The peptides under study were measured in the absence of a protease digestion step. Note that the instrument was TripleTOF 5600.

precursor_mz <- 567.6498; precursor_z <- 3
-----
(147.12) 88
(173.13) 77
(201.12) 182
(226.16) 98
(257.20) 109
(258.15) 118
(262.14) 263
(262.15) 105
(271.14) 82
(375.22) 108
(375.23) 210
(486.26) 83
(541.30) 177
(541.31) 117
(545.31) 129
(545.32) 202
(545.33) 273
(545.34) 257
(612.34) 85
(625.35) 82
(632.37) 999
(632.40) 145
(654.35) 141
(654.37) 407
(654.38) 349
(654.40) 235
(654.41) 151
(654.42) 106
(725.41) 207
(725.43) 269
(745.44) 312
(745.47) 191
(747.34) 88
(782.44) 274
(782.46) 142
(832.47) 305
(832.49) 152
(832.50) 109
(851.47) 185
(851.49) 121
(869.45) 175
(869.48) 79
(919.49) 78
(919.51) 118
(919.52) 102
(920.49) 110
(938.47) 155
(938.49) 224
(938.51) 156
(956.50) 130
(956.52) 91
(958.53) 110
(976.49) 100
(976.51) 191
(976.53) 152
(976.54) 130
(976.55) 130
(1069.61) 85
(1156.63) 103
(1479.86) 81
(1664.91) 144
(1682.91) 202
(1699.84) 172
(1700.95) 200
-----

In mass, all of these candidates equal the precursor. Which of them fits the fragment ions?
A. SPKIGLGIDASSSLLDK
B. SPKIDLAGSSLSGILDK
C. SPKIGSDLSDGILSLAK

Choose B, SPKIDLAGSSLSGILDK. How many b and y ions match? 2 for A, 16 for B and 0 for C.

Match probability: 0.99
Peaks accounted for: 173.13 internal SL-CO | 201.12 internal SL | 226.16 internal PK | 258.15 internal LSG | 262.14 y2 | 262.15 b5-H2O²⁺ | 375.22 y3 | 541.30 b5 | 545.33 y5 | 632.37 y6 | 654.38 b6 | 725.41 b7 | 745.44 y7 | 782.44 b8 | 832.47 y8 | 851.47 b9-H2O | 869.48 b9 | 919.51 y9 | 938.49 b10-H2O | 956.50 b10 | 958.53 y10-H2O | 976.53 y10 | 1069.61 b11 | 1156.63 b12 | 1700.95 p